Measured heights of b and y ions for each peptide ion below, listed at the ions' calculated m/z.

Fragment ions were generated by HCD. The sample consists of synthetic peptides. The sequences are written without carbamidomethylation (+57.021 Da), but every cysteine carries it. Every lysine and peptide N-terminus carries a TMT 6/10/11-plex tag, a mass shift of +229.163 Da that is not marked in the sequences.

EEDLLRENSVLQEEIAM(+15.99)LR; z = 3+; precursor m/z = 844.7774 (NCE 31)
175.119	25	y1
603.282	100	b3
764.414	25	b11^2
828.444	25	b12^2
892.965	25	b13^2
957.486	75	b14^2
965.525	75	y16^2
1014.028	25	b15^2
1049.547	25	b16^2

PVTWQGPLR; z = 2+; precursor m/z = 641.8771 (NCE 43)
175.119	100	y1
288.203	3	y2
327.223	5	b1
385.256	17	y3
426.291	52	b2
442.277	38	y4
527.339	92	b3
570.336	16	y5
713.418	31	b4
756.415	22	y6
841.477	20	b5
857.463	23	y7
898.498	31	b6
956.531	15	y8

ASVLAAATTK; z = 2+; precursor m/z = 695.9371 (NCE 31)
301.207	67	b1
376.276	50	y1
388.239	56	b2
477.323	39	y2
487.308	95	b3
578.371	57	y3
600.392	100	b4
649.408	69	y4
671.429	90	b5
720.445	78	y5
742.466	54	b6
791.482	76	y6
813.503	32	b7
904.567	50	y7
914.551	13	b8
1003.635	12	y8
1015.599	4	b9
1090.667	21	y9

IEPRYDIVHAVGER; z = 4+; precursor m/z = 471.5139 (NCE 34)
175.119	16	y1
304.162	2	y2
334.677	30	y6^2
343.254	11	b1
361.183	28	y3
363.229	3	b4^2
384.212	3	y7^2
440.754	3	y8^2
451.589	15	b9^3
460.251	49	y4
471.253	43	y12^3
472.297	56	b2
475.268	4	b10^3
498.267	1	y9^2
502.274	85	b6^2
514.267	2	y13^3
527.298	1	b12^3
531.289	71	y5
558.816	53	b7^2
579.799	1	y10^2
608.350	100	b8^2
668.347	15	y6
676.880	7	b9^2
712.398	1	b10^2
767.416	1	y7
1116.625	1	b7

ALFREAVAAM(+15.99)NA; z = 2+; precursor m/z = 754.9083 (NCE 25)
204.098	30	y2
301.207	37	b1
351.133	42	y3
414.291	25	b2
422.170	23	y4
459.274	9	b6^2
493.208	22	y5
508.808	26	b7^2
544.327	28	b8^2
561.360	9	b3
579.845	43	b9^2
592.276	4	y6
653.363	92	b10^2
663.313	6	y7
710.384	100	b11^2
846.503	9	b5
917.541	12	b6
1016.609	23	b7
1087.646	20	b8
1095.525	7	y10
1158.683	18	b9
1208.609	6	y11
1305.719	8	b10